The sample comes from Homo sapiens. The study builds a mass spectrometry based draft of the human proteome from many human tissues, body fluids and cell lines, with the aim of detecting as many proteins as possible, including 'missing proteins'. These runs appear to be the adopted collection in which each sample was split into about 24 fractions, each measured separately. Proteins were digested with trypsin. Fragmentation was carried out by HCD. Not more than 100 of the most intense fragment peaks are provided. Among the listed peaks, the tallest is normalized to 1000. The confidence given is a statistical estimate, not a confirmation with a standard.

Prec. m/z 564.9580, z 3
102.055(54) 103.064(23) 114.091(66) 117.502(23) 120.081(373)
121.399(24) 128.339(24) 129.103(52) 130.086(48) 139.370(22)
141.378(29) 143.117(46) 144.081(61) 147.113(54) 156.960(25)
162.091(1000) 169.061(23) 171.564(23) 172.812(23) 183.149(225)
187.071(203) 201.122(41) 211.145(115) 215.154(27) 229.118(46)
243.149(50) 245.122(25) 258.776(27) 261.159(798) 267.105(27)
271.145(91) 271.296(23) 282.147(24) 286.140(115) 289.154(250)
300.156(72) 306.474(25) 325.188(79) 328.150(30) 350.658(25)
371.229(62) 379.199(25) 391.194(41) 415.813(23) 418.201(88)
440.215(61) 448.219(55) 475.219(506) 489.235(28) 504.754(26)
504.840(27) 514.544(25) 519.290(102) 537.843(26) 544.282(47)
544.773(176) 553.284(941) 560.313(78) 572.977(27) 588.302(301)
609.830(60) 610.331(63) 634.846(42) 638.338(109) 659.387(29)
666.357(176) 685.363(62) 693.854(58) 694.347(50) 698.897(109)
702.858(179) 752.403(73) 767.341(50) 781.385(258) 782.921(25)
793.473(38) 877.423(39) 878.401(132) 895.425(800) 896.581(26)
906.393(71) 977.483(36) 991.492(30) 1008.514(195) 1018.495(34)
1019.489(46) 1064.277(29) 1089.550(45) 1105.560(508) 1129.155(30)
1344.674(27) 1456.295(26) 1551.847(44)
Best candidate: (ac)-FVEGLPINDFSREK 99%
Theoretical neutral mass: 1691.8519 Da
Precursor mass error: +0.2 ppm
Intensity explained: 84%
Bonds covered: 11 of 13
Stretches of unproven order: S11-E13
Fragment annotation:
ion	m/z
Imm-E	102.055
Imm-F	120.081
y1-H2O	129.103
y1-NH3	130.086
y1	147.113
a1	162.091
int. EG-H2O	169.061
int. LP-CO	183.149
int. EG	187.071
int. VE-CO	201.122
int. LP	211.145
int. VE	229.118
a2	261.159
b2-H2O	271.145
int. EGL-H2O	282.147
int. VEG	286.140
b2	289.154
int. EGL	300.156
int. PIN	325.188
y6^2	391.194
b3	418.201
int. PIND	440.215
y7^2	448.219
b4	475.219
y8^2	504.754
y4	519.290
y9-H2O^2	544.282
y9-NH3^2	544.773
y9^2	553.284
b5	588.302
y10^2	609.830
y10^2+i	610.331
y11^2	638.338
y5	666.357
b6	685.363
y12-H2O^2	693.854
y12-NH3^2	694.347
y12^2	702.858
y13^2	752.403
y6	781.385
y7-H2O	877.423
y7-NH3	878.401
y7	895.425
y8-NH3	991.492
y8	1008.514
y9	1105.560